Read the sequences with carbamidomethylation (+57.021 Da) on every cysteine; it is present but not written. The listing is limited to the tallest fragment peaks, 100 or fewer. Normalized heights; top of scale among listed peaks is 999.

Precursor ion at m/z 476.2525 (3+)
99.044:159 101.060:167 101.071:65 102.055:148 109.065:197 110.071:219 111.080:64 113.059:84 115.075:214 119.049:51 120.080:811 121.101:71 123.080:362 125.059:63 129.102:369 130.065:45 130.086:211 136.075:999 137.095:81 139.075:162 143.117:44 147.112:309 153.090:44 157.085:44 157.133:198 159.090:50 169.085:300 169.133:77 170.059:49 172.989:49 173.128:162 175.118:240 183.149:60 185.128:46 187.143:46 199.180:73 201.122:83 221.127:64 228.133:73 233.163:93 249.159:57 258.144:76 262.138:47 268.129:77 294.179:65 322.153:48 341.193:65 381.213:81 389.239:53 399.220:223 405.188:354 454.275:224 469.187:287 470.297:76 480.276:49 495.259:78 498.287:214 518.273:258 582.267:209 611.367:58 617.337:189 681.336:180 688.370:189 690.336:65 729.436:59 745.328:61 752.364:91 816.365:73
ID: SPTLVIAYLM[Oxidation]M[Oxidation]R
Assignment confidence: near certain
PTMs: oxidation on M10 and oxidation on M11 | Elemental formula: C63H107N15O18S2 | Calculated monoisotopic mass: 1425.7360 Da | Backbone bonds with an ion: 8 of 11 | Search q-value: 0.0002 | Organism: Mus musculus | Observed mass: 1425.736 Da | Residues the ladder does not order: S1-L4
Annotated peaks: 136.075: imm Y, 175.118: y(1), 258.144: a(3), 268.129: b(3)-H2O, 322.153: y(2), 381.213: b(4)-H2O, 399.220: b(4), 405.188: y(3)-CH4SO, 469.187: y(3), 480.276: b(5)-H2O, 498.287: b(5), 518.273: y(4)-CH4SO, 582.267: y(4), 611.367: b(6), 681.336: y(5)-CH4SO, 745.328: y(5), 752.364: y(6)-CH4SO, 816.365: y(6)

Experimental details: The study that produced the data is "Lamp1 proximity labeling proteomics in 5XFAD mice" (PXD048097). The sample originates from Mus musculus. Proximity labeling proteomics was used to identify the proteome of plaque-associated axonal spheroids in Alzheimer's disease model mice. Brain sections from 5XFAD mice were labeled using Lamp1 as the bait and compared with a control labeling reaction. Sample details: treatment: proximity labeling with Lamp1 bait. The protease used was trypsin. Fragmentation by HCD; spectra measured on Q Exactive.